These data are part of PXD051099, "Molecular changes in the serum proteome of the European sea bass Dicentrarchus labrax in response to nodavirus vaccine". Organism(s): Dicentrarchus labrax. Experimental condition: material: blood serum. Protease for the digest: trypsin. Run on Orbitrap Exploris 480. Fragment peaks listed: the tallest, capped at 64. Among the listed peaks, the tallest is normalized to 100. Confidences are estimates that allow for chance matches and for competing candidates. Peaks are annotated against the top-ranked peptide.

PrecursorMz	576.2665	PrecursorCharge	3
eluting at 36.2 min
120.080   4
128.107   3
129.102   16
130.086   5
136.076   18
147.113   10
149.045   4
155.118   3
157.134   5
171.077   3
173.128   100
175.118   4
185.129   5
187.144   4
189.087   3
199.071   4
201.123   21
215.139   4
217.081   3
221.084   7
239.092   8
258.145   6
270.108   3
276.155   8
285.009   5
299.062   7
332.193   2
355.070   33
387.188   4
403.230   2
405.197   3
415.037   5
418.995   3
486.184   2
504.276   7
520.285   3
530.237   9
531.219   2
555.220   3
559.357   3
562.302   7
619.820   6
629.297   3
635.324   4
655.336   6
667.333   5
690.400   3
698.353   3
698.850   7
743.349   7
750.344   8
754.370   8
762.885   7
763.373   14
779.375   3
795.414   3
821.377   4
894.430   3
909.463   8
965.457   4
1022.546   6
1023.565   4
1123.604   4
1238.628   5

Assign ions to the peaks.
mz,ion
147.113,y1
332.193,y3
403.230,y4
504.276,y5
635.324,y6
750.344,y7
821.377,y8
530.237,b4
629.297,b5
743.349,b6
129.102,y1-H2O
130.086,y1-NH3
201.123,y2-NH3
136.076,immonium Y

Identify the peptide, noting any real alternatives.
HTYQVNYADMTANAK
How sure: 99%
Another precursor seems to contribute: TVESANTINKYVEEK (3+), giving y2 276.155, y3 405.197, y5 667.333, y7 909.463, y8 1022.546, y9 1123.604